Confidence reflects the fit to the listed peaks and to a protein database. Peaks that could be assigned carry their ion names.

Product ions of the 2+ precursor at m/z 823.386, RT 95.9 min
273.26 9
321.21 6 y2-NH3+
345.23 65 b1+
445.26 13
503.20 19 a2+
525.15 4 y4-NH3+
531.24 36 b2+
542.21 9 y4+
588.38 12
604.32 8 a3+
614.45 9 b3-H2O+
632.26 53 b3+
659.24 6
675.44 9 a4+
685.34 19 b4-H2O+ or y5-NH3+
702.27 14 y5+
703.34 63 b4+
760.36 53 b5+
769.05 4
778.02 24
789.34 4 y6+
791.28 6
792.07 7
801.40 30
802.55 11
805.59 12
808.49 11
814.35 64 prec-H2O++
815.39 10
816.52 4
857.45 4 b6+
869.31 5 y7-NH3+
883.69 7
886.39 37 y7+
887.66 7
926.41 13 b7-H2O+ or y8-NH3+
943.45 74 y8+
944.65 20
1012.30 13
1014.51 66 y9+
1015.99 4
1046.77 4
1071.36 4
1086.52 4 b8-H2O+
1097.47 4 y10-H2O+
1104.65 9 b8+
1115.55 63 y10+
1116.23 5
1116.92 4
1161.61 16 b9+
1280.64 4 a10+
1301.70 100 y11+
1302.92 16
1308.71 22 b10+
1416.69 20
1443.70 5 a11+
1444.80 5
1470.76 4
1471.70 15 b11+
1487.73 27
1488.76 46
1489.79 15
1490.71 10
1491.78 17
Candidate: (+229.16)-DWTAGPSC(+57.02)GFYR, probability 0.99
Calculated mass: 1644.7558 Da | Backbone bonds with an ion: 11 of 11 | Protein: Alpha-galactosidase (PAPYR_53, A0ABQ8V192) | Position in protein: 210-221 | Species: Paratrimastix pyriformis | Precursor neutral mass: 1644.757 Da | Residues whose order the peaks leave open: none

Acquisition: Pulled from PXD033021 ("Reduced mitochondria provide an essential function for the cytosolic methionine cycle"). The sample material stems from Paratrimastix pyriformis. Experimental condition: material: cells; tmt channels: differential centrifugation subcellular fractions (LOPIT). The protease here was trypsin. Spectra from Orbitrap Fusion, fragmentation method CID. Fragments were measured at unit resolution, so match them within 0.5 m/z.